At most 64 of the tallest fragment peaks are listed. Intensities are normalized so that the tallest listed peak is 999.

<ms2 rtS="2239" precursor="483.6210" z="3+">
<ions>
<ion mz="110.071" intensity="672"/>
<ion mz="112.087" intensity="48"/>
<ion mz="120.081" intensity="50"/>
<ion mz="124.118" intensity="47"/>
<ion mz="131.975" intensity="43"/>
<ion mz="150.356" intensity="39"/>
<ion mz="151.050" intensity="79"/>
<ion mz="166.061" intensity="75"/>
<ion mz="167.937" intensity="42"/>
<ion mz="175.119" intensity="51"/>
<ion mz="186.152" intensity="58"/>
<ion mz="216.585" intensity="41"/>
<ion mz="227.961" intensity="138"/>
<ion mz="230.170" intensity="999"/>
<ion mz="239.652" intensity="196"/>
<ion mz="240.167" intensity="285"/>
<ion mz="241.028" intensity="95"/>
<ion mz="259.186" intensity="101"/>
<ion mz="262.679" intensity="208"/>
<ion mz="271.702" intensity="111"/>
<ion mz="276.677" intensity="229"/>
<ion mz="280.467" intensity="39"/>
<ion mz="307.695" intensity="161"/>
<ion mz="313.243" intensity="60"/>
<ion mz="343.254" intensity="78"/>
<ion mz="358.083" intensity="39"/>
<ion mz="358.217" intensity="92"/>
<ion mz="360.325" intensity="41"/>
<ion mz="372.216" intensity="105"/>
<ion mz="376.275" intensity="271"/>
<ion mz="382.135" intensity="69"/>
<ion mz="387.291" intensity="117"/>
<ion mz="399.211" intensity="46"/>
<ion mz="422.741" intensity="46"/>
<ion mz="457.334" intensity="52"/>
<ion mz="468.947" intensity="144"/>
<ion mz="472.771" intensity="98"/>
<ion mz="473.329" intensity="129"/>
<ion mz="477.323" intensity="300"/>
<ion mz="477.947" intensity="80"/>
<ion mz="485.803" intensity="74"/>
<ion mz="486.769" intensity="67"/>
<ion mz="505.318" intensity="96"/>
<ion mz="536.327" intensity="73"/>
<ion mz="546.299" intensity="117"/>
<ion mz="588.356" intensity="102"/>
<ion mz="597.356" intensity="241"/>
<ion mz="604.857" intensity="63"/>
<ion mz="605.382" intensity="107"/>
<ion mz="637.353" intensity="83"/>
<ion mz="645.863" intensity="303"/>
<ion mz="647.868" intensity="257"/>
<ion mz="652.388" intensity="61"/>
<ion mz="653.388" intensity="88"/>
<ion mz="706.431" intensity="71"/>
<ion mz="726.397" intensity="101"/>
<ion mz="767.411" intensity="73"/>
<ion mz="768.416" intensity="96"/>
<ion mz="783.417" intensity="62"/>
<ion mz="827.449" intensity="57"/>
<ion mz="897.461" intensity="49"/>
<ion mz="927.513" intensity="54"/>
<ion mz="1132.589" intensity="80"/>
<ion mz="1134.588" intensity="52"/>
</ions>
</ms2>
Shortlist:
1) [TMT6plex]-IRDETQTK[TMT6plex]: 99%
Modified residues: a TMT 6/10/11-plex tag on the N-terminus and a TMT 6/10/11-plex tag on K8
Formula: C56[13C]8H111N15[15N]2O20
Calculated mass: 1447.8400 Da
Precursor mass error: +0.8 ppm
Intensity explained: 35%
Backbone bonds with an ion: 6 of 7
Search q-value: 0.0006
From protein: Drosophila dodeca-satellite protein 1 (Dp1, Q9U982)
Protein positions: 622-629
Measured neutral mass: 1447.841 Da
Stretches of unproven order: R2-D3
Ion assignments: 112.087 imm. R-NH3; 230.170 intact tag; 307.695 b3^2+; 343.254 b1; 372.216 b4^2+; 376.275 y1; 422.741 b5^2+; 477.323 y2; 477.947 p-NH3^3+; 486.769 b6^2+; 588.356 y3-NH3; 597.356 b3-NH3; 605.382 y3; 706.431 y4; 726.397 b4-NH3; 827.449 b5-NH3

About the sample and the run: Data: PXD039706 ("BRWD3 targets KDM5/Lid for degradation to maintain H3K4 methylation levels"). This sample is of Drosophila melanogaster origin. The sample: material: embryos; time: 18-24 h after egg laying; extract: anti-HA immunoprecipitation; mixed conditions: BRWD3-HA IP and Oregon-R control IP, 3 replicates each. Digestion of the proteins employed trypsin. The spectra come from Orbitrap Fusion, and fragmentation was by HCD.